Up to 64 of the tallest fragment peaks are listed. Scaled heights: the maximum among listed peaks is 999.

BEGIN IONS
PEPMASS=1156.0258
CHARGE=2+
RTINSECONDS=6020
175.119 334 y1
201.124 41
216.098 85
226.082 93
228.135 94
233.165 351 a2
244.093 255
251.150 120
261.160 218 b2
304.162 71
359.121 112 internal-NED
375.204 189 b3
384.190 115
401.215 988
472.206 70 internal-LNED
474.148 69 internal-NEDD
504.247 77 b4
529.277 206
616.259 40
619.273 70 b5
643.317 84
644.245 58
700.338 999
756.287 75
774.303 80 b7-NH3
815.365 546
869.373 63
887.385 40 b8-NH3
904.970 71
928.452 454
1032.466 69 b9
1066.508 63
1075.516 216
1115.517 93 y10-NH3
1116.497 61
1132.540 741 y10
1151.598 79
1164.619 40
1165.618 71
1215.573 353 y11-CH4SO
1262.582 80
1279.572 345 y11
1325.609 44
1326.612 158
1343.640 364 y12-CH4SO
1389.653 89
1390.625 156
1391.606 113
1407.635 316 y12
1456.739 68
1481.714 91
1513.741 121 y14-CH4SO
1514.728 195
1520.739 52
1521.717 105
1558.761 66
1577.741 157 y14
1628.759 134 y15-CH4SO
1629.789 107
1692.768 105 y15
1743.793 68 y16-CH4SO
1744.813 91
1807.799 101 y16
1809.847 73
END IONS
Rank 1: FLNEDDGLQM[+15.9949]AFLDGNQPDR (very strong, 99%)
Molecular formula: C98H147N27O36S | Monoisotopic mass: 2310.0223 Da | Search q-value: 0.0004 | Observed mass: 2310.037 Da | Order not shown by the fragments: F1-L2, G7-L8, A11-D19

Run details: The enzyme used for digestion was trypsin. These spectra were measured on Q Exactive.